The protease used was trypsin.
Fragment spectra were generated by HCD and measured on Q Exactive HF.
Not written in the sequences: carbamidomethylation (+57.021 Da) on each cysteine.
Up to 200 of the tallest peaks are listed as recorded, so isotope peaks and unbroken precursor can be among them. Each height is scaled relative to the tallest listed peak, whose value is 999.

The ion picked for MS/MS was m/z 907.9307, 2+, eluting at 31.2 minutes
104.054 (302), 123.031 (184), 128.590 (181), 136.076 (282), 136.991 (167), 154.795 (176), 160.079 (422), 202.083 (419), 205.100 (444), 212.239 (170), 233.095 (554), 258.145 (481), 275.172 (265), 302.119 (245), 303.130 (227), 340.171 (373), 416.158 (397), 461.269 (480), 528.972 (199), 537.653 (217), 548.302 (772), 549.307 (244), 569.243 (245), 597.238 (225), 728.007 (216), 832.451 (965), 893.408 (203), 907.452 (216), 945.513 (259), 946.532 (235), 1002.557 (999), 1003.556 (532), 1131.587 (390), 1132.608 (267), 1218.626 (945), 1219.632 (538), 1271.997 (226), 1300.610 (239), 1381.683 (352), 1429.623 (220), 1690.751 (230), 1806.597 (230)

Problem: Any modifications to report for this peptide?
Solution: Negative.

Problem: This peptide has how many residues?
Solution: A total of 17 residues.

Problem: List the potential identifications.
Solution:
1) MTSNYSEGLGNISSVQK, probability 99%

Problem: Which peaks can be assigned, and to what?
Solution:
y10 1002.557
y8 832.451
y12 1218.626
y5 548.302
b2 233.095
y12 13C 1219.632
y10 13C 1003.556
y2-NH3 258.145
y4 461.269
a2 205.100
internal SN 202.083
b4-H2O 416.158
y11 1131.587
y13 1381.683
imm(M) 104.054
imm(Y) 136.076
y2 275.172
b3-H2O 302.119
y5 13C 549.307
internal TSN 303.130
b5 597.238

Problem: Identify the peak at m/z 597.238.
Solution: What appears at m/z 597.238 is b5, namely the first 5 residues (MTSNY), charge 1+.

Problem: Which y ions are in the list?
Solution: y2, y4, y5, y8, y10, y11, y12 and y13.

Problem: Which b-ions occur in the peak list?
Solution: b2 and b5.